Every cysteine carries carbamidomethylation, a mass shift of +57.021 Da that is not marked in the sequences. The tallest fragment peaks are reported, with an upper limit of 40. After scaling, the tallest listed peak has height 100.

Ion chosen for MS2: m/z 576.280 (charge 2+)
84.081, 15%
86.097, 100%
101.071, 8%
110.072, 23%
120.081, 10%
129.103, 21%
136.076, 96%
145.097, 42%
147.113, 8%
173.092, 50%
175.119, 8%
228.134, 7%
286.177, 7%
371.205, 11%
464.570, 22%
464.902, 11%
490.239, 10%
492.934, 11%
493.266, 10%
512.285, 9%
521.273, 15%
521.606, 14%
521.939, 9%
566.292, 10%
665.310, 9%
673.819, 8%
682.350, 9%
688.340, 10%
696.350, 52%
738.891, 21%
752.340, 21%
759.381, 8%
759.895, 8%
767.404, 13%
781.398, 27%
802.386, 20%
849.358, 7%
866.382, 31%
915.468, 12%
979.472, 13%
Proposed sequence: TALNSFM(+15.99)HSK
Match probability: 99%
Not ruled out: nothing close
Share of listed intensity explained: 54% | Protein match: Ribosome quality control complex subunit NEMF (NEMF, O60524) | Position in protein: 1028-1037 | Order not shown by the fragments: T1-A2, F6-M7, H8-S9
Marked peaks: 84.08 -> K-NH3 immonium, 86.10 -> L/I immonium, 110.07 -> H immonium, 120.08 -> F immonium, 129.10 -> y1-H2O, 145.10 -> a2, 147.11 -> y1, 173.09 -> b2, 228.13 -> LN internal, 286.18 -> b3, 371.21 -> y3, 490.24 -> y8(2+), 665.31 -> y5, 688.34 -> y6-CH4SO, 752.34 -> y6, 802.39 -> y7-CH4SO, 849.36 -> y7-NH3, 866.38 -> y7, 915.47 -> y8-CH4SO, 979.47 -> y8

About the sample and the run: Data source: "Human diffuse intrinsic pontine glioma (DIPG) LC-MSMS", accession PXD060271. organism=Homo sapiens. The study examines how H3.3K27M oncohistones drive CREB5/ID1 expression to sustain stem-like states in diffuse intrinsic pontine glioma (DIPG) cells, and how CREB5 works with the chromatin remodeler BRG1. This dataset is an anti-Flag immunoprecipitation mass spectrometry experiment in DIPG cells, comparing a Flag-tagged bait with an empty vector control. Sample conditions: material: cells; extract: anti-Flag immunoprecipitation. Proteolysis: trypsin. Instrument: Q Exactive HF; fragmentation: HCD.